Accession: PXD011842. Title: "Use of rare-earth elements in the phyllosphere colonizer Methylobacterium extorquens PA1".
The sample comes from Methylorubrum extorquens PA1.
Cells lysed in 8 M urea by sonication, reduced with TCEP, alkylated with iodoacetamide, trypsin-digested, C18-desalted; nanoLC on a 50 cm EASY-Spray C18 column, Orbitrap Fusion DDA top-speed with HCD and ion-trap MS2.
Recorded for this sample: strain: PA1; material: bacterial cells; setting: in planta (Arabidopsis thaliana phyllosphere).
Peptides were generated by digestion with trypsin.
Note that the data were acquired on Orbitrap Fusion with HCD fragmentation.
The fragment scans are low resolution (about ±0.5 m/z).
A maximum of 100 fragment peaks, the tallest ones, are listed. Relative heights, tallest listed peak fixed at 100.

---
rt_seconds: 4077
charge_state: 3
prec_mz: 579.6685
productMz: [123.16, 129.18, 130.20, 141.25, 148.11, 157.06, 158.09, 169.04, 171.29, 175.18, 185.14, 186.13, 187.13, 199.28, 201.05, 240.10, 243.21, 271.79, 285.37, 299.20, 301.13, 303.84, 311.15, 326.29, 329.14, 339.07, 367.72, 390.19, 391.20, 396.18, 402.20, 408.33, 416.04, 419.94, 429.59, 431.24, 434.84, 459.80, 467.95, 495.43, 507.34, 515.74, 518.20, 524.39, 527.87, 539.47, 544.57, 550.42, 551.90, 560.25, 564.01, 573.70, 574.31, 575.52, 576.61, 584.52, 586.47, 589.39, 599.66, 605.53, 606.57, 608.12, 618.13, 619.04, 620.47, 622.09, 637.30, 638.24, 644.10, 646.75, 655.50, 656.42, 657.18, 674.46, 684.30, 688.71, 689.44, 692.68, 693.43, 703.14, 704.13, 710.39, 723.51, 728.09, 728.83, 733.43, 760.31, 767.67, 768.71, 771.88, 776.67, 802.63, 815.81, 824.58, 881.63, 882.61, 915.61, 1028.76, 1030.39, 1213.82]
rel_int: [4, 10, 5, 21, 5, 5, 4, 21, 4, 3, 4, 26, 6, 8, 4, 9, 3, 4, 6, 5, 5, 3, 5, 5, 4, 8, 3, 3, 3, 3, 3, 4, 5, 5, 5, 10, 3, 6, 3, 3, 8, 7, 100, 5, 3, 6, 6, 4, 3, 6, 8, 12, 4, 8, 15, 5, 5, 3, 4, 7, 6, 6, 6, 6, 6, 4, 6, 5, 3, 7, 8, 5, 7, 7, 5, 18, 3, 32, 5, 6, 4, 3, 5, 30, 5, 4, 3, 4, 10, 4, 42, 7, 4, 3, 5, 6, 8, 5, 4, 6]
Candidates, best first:
1. ANPAAVNALLKDKLGIE (almost certain)
Modifications: none | Theoretical neutral mass: 1735.9832 Da | Precursor mass error: +0.3 ppm | Matched intensity: 41% | Backbone bonds with an ion: 9 of 16 | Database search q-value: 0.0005 | Protein's organism: Methylorubrum extorquens | Order not fixed by the main ion series: A1-N2, A5-V6, N7-A8, L10-K11, D12-K13, L14-I16
Assignments: 518.20: y15+++ | 776.67: y15++ | 692.68: y13++ | 728.09: y14++ | 186.13: b2 | 169.04: b2-NH3 | 573.70: precursor-H2O+++ | 431.24: y4 | 507.34: b6-NH3 | 915.61: y8 | 674.46: y6 | 1213.82: y11 | 1028.76: y9 | 148.11: y1 | 524.39: b6 | 243.21: y2-H2O